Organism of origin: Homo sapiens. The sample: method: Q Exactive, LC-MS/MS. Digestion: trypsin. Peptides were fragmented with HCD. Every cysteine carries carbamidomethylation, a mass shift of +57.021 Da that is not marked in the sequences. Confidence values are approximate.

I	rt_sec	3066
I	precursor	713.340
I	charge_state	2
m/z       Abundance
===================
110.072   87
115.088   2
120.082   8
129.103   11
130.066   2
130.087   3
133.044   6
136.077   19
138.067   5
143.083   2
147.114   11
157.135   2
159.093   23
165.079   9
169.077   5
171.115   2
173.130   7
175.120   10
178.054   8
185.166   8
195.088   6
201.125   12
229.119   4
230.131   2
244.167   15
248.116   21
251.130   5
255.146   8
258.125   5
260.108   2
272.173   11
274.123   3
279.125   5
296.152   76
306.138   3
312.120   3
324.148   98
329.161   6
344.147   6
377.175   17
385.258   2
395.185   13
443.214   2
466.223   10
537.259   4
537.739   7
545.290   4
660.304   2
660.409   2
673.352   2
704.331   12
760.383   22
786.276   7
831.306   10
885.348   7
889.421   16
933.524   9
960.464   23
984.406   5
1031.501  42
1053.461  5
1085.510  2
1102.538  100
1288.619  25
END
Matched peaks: 175.120 -> y1 +R; 272.173 -> y2 +P; 385.258 -> y3 +L; 545.290 -> y4 +C; 673.352 -> y5 +Q; 760.383 -> y6 +S; 889.421 -> y7 +Q[+0.9840]; 960.464 -> y8 +A; 1031.501 -> y9 +A; 1102.538 -> y10 +A; 1288.619 -> y11 +W; 324.148 -> b2 +HW; 395.185 -> b3 +A; 466.223 -> b4 +A; 537.259 -> b5 +A; 377.175 -> b7(2+) +Q[+0.9840]S; 255.146 -> y2-17; 1085.510 -> y10-17; 306.138 -> b2-18; 296.152 -> a2; 704.331 -> parent-18(2+); 115.088 -> internal-AA-28; 143.083 -> internal-AA; 230.131 -> internal-WA-28; 258.125 -> internal-WA; 274.123 -> internal-CL; 329.161 -> internal-WAA; 110.072 -> imm H; 133.044 -> imm C(cam); 159.093 -> imm W
First choice: HWAAAQ[+0.9840]SQCLPR 0.90
Formula: C61H92N20O18S; Calculated mass: 1424.6619 Da; Bonds covered: 11 of 11; Taxon: Homo sapiens; Neutral mass: 1424.665 Da; Order not shown by the fragments: none